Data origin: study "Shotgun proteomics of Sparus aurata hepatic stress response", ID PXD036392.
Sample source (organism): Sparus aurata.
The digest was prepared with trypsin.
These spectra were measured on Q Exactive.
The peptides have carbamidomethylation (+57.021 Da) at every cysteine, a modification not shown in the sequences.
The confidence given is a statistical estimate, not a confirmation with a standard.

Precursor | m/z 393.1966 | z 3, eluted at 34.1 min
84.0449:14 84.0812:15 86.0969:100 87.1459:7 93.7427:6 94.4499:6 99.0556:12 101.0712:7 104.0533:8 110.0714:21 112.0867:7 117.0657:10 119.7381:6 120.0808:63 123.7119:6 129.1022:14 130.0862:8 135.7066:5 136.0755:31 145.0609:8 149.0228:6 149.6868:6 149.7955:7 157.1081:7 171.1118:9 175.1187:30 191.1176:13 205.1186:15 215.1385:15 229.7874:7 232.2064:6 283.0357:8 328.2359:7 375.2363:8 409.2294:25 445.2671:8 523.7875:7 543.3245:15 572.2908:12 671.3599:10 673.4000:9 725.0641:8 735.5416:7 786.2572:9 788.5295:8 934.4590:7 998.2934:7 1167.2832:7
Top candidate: GSGSFAVYPHR [near certain, 99%]
Chemical formula: C53H76N16O15
Monoisotopic mass: 1176.5676 Da
Precursor error: +0.3 ppm
Protein match: Complement C3-like (LOC115582874, A0A671YQN5)
Position in protein: 1060-1070
Taxon: Sparus aurata
Order not shown by the fragments: G1-S2, G3-A6, P9-H10
What each peak is:
84.0449 14 ?
84.0812 15 ?
86.0969 100 ?
87.1459 7 ?
93.7427 6 ?
94.4499 6 ?
99.0556 12 ?
101.0712 7 ?
104.0533 8 ?
110.0714 21 immonium H
112.0867 7 immonium R-NH3
117.0657 10 a2+
119.7381 6 ?
120.0808 63 immonium F
123.7119 6 ?
129.1022 14 ?
130.0862 8 ?
135.7066 5 ?
136.0755 31 immonium Y
145.0609 8 b2+
149.0228 6 ?
149.6868 6 ?
149.7955 7 ?
157.1081 7 y1-H2O+
171.1118 9 ?
175.1187 30 y1+
191.1176 13 ?
205.1186 15 y3++
215.1385 15 ?
229.7874 7 ?
232.2064 6 ?
283.0357 8 ?
328.2359 7 ?
375.2363 8 ?
409.2294 25 y3+
445.2671 8 ?
523.7875 7 ?
543.3245 15 ?
572.2908 12 y4+
671.3599 10 y5+
673.4000 9 ?
725.0641 8 ?
735.5416 7 ?
786.2572 9 ?
788.5295 8 ?
934.4590 7 ?
998.2934 7 ?
1167.2832 7 ?